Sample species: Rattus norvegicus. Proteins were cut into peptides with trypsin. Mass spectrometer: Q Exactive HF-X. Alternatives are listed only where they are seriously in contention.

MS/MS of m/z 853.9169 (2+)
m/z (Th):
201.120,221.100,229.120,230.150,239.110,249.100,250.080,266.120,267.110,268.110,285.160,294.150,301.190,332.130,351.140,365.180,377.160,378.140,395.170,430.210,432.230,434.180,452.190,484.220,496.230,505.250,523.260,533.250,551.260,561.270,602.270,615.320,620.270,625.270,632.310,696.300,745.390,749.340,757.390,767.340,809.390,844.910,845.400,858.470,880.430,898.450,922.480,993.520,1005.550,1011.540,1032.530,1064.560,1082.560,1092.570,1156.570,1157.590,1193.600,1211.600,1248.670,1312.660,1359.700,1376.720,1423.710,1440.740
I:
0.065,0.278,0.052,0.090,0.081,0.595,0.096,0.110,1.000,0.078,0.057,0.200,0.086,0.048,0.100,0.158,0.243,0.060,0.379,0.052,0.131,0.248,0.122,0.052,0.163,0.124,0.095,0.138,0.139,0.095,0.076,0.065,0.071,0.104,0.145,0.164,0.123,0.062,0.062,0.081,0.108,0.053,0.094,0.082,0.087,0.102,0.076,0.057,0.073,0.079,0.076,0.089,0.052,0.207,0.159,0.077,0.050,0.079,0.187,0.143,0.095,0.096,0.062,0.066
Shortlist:
1) EHQGVSFLLAEMAM(ox)K (confident)
Molecular formula: C74H119N19O23S2
Mass error: +1.5 ppm
Bonds covered: 11 of 14
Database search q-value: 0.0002
Source protein: Medium-chain specific acyl-CoA dehydrogenase, mitochondrial (Acadm, P08503)
Position in protein: 315-329
Species: Rattus norvegicus
Observed mass: 1705.819 Da
Cleavage: one end was not made by the enzyme
Residues the ladder does not order: E1-H2, S6-F7, M14-K15
Annotation: {"y2": 294.150, "y3": 365.180, "y4": 496.230, "y5": 625.270, "y6": 696.300, "y7": 809.390, "y8": 922.480, "y10": 1156.570, "y12": 1312.660, "y13": 1440.740, "b2": 267.110, "b3": 395.170, "b4": 452.190, "b5": 551.260, "b8": 898.450, "b9": 1011.540, "b10": 1082.560, "b11": 1211.600, "y2-CH4SO": 230.150, "y3-CH4SO": 301.190, "y4-CH4SO": 432.230, "y5-CH4SO": 561.270, "y6-CH4SO": 632.310, "y7-CH4SO": 745.390, "y9-CH4SO": 1005.550, "y12-CH4SO": 1248.670, "y13-CH4SO": 1376.720, "y13-NH3": 1423.710, "b2-H2O": 249.100, "b3-H2O": 377.160, "b3-NH3": 378.140, "b4-H2O": 434.180, "b5-H2O": 533.250, "b6-H2O": 620.270, "b7-H2O": 767.340, "b8-H2O": 880.430, "b9-H2O": 993.520, "b10-H2O": 1064.560, "b11-H2O": 1193.600, "a2": 239.110, "parent-H2O++": 844.910, "parent-NH3++": 845.400, "int AEM": 332.130}